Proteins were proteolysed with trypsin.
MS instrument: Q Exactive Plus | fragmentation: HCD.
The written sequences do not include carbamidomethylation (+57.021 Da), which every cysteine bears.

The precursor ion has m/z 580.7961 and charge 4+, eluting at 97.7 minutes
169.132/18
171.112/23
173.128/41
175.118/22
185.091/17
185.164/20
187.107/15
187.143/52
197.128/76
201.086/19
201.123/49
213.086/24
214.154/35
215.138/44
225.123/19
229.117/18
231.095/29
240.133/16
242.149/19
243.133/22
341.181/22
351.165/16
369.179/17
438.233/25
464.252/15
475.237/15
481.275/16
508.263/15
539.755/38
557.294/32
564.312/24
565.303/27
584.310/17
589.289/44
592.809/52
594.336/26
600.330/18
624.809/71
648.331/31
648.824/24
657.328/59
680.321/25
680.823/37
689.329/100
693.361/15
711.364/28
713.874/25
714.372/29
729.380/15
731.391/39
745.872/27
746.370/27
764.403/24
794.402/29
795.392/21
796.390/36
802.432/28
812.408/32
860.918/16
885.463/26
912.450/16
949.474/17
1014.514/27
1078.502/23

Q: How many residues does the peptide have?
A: Residue count: 21.

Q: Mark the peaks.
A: 171.112 internal-IG, 173.128 internal-SL-CO, 187.143 internal-LT-CO, 197.128 internal-LT-H2O, 201.086 internal-EA, 201.123 internal-SL, 213.086 internal-TE-H2O, 214.154 a2, 215.138 internal-LT, 225.123 b2-NH3, 229.117 internal-VE, 231.095 internal-TE, 242.149 b2, 243.133 internal-LE, 369.179 b4-NH3, 438.233 y4, 475.237 y8++, 481.275 b5-H2O, 539.755 y9++, 557.294 y10-CH4SO++, 589.289 y10++, 592.809 y11-CH4SO++, 594.336 y5, 600.330 b6, 624.809 y11++, 657.328 y12-CH4SO++, 680.321 y12-H2O++, 680.823 y12-NH3++, 689.329 y12++, 711.364 b7-H2O, 713.874 y13-CH4SO++, 714.372 y6-NH3, 729.380 b7, 731.391 y6, 745.872 y13++, 746.370 y13++ M+1, 796.390 y14++, 802.432 y7, 812.408 b8-H2O, 860.918 y15++, 885.463 y8-CH4SO, 949.474 y8, 1014.514 y9-CH4SO, 1078.502 y9

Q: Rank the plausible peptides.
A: QIGSLTETLEAVEM(ox)AHRAGYK
Assignment confidence: 99%

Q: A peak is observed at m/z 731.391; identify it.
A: For m/z 731.391, the assignment is y6: the last 6 residues (HRAGYK), charge 1+.

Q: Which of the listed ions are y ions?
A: y4, y5, y6, y7, y8, y9, y10, y11, y12, y13, y14 and y15.

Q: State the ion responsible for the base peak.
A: The signal at m/z 689.329 is annotated y12++: the last 12 residues (EAVEMAHRAGYK), charge 2+.